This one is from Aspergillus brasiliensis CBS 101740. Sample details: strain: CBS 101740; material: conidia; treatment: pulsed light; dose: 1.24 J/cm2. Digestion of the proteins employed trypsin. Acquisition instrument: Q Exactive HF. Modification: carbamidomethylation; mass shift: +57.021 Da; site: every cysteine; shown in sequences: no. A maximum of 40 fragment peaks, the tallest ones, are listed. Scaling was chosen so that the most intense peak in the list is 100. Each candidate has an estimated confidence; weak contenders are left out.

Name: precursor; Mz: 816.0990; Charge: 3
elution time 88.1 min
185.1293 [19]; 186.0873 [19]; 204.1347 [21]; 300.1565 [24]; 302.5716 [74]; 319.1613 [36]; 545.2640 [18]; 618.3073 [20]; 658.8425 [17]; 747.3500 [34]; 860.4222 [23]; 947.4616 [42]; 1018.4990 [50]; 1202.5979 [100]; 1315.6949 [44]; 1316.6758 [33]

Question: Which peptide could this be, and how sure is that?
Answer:
* LADLFERDLEILASIEALDN[Deamidated]GK, 0.98

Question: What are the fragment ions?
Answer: 185.1293 b2; 204.1347 y2; 300.1565 b3; 319.1613 y3; 618.3073 y6; 747.3500 y7; 860.4222 y8; 947.4616 y9; 1018.4990 y10; 1202.5979 b10; 1315.6949 b11

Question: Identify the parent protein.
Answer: Aldehyde dehydrogenase (ASPBRDRAFT_194438, A0A1L9UPC5), residues 89 to 110.